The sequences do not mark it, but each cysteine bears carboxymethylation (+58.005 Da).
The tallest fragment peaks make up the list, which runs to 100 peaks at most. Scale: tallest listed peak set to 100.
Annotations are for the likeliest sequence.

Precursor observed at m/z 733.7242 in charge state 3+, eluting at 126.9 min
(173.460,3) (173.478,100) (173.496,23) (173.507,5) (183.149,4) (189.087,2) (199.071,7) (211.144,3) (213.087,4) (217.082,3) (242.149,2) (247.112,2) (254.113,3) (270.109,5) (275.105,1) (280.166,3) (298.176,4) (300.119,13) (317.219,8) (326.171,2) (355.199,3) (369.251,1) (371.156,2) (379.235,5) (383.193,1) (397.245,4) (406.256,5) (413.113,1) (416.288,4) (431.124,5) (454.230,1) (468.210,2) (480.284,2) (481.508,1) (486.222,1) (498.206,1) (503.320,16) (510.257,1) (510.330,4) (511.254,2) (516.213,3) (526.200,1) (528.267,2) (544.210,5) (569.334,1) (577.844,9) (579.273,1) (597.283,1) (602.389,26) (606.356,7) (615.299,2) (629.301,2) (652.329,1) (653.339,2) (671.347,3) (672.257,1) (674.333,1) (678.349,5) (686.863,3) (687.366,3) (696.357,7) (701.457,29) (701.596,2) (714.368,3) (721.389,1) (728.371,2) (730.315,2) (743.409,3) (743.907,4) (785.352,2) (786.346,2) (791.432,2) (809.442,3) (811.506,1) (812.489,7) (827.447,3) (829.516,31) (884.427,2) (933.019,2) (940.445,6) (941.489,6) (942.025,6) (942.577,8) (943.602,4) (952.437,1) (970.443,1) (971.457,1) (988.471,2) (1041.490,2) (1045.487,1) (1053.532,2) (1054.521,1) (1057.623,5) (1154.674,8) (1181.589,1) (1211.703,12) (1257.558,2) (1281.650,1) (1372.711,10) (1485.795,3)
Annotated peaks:
317.219: y3+
416.288: y4+
503.320: y5+
602.389: y6+
701.457: y7+
829.516: y8+
1057.623: y10+
1154.674: y11+
577.844: y11++
1211.703: y12+
606.356: y12++
1372.711: y13+
686.863: y13++
1485.795: y14+
743.409: y14++
217.082: b2+
528.267: b5+
615.299: b6+
714.368: b7+
827.447: b8+
988.471: b9+
1045.487: b10+
1257.558: b12+
811.506: y8-H2O+
812.489: y8-NH3+
406.256: y8-H2O++
569.334: y11-NH3++
678.349: y13-NH3++
933.019: y18-NH3++
199.071: b2-H2O+
300.119: b3-H2O+
510.257: b5-H2O+
597.283: b6-H2O+
696.357: b7-H2O+
809.442: b8-H2O+
189.087: a2+
183.149: internal PL-CO
211.144: internal PL
213.087: internal PD
242.149: internal IQ
247.112: internal LC-CO
270.109: internal GPD
275.105: internal LC
280.166: internal PLS-H2O
298.176: internal PLS
326.171: internal PDI
383.193: internal GPDI
397.245: internal PLSV
431.124: internal CGPD
454.230: internal PDIQ
510.330: internal PLSVL
671.347: internal PLSVLC
687.366: y13++ iso1
743.907: y14++ iso1
Peptide candidates:
1. DTTPLSVLCGPDIQVVSVGIK - secure, 99%
Modified residues: only the fixed ones
Chemical formula: C96H163N23O33S
Monoisotopic mass: 2198.1504 Da
Error: +0.2 ppm
Matched intensity: 56%
Bonds covered: 15 of 20
Stretches of unproven order: D1-T2, T3-L5, G19-K21

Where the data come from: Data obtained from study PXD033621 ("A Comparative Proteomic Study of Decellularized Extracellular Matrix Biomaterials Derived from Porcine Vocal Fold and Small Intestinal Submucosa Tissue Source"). This one is from Sus scrofa. The sample: material: vocal fold; treatment: native (not decellularized). Enzyme used for proteolysis: trypsin. Measured on Orbitrap Fusion.